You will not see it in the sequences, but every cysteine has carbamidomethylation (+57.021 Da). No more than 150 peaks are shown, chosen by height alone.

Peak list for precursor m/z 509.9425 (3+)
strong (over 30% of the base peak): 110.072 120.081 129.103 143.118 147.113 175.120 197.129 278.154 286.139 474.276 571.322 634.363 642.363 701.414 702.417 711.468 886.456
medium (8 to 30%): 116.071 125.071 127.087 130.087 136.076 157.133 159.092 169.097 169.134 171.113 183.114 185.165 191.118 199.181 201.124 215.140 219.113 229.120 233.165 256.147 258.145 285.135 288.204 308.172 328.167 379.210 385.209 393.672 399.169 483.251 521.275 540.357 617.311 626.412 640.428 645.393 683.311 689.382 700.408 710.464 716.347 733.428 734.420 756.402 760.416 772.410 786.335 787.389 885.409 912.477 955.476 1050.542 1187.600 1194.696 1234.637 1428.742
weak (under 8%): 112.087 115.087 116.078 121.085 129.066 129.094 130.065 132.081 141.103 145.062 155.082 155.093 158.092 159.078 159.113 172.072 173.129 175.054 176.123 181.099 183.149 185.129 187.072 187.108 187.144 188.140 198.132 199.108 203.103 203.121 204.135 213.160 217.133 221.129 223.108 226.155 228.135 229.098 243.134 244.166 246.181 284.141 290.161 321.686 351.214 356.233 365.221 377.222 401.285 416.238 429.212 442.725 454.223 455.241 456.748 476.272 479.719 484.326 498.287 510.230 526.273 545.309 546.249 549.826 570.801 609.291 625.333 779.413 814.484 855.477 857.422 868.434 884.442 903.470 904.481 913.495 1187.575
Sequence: VAGLHFFNPAPVMK (confident, 99%)
Molecular formula: C73H110N18O16S
Calculated mass: 1526.8068 Da
Matched intensity: 39%
Cleavages seen: 13 of 13
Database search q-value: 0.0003
Precursor neutral mass: 1526.806 Da
Fragment ions: immonium H (110.072), immonium F (120.081), immonium F iso1 (121.085), y1-H2O (129.103), y1-NH3 (130.087), a2 (143.118), y1 (147.113), b2 (171.113), b3 (228.135), y2 (278.154), GLH internal (308.172), y6^2 (321.686), PVM internal (328.167), PAPV internal (365.221), y3 (377.222), AGLH internal (379.210), GLHF internal (455.241), y4 (474.276), b9-H2O^2 (483.251), y5 (545.309), HFFN internal (546.249), y6-NH3 (625.333), y6 (642.363), y7 (756.402), b7 (772.410), b8-H2O (868.434), b8 (886.456), y8 (903.470), y8 iso1 (904.481), y9 (1050.542), y10 (1187.600), y13 (1428.742)

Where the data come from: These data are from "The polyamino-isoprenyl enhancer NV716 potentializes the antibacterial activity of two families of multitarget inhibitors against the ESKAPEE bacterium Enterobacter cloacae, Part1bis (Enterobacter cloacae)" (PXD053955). Sample species: Enterobacter cloacae. The peptides come from proteins digested with trypsin. What were the spectra measured on? Q Exactive Plus. These are deconvoluted peaks, so an ion of higher charge, the precursor included, can appear at its 1+ m/z.